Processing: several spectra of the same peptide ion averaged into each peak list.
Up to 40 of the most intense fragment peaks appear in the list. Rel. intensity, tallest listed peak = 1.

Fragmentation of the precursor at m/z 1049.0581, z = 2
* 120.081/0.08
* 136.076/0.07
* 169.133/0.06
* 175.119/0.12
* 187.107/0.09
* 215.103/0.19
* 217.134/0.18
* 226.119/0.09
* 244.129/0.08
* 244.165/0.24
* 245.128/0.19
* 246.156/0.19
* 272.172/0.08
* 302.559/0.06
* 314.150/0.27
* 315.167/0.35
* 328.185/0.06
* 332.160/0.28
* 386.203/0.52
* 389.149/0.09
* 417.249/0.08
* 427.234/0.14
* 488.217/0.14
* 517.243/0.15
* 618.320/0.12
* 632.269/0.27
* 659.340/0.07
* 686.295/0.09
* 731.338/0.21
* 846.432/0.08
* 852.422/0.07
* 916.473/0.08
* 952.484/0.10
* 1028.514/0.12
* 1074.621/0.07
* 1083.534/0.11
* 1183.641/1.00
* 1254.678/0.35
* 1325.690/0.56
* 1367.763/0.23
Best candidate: DVLPFSLPVTPDGWVMVPK 90%
Chemical formula: C100H153N21O26S | Calculated mass: 2096.1016 Da | Explained intensity: 19%
Fragment matches: 1325.690 = y12, 244.165 = y2, 215.103 = b2, 1028.514 = y9, 187.107 = a2, 120.081 = immonium F, 659.340 = b6, 328.185 = b3

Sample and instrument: Material from Escherichia coli was analysed. Fragmentation was carried out by HCD.